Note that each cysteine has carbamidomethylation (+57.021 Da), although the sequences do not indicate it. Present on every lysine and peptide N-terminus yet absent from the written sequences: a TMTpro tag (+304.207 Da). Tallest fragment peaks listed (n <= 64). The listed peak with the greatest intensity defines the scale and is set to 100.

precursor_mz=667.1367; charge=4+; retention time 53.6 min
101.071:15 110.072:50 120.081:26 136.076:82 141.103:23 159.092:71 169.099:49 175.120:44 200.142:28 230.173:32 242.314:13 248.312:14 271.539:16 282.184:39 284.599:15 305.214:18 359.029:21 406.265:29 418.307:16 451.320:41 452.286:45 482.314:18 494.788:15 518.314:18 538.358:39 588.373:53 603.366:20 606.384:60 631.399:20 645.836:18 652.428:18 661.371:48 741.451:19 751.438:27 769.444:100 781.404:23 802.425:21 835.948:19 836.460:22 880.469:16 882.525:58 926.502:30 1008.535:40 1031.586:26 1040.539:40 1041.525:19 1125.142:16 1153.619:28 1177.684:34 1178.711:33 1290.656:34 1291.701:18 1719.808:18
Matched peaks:
101.071: imm. Q
110.072: imm. H
120.081: imm. F
136.076: imm. Y
141.103: int. PA-28
169.099: int. PA
175.120: y1
282.184: int. LPA
305.214: intact tag
406.265: b1
518.314: int. PAIVH
588.373: b3-18
606.384: b3
631.399: int. PAIVHI
645.836: y10^2
661.371: y5
741.451: a4
751.438: b4-18
769.444: b4
835.948: y14^2
882.525: b5
926.502: y7
1040.539: y8
1125.142: b17^2
1153.619: y9
1290.656: y10
Top hit: TLSYLLPAIVHINHQPFLER
Est. probability: 0.99
Mods: only the fixed ones
Elemental formula: C119[13C]7H198N30[15N]2O31
Mass error: +3.8 ppm
Neutral mass: 2664.518 Da
Order not shown by the fragments: L2-S3, P7-V10, H14-Q15, P16-F17, L18-E19

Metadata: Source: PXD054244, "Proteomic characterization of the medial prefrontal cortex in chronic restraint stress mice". Sampled organism(s): Mus musculus. Sample details: material: medial prefrontal cortex. Proteins were cut into peptides with trypsin. Source instrument: Orbitrap Fusion Lumos.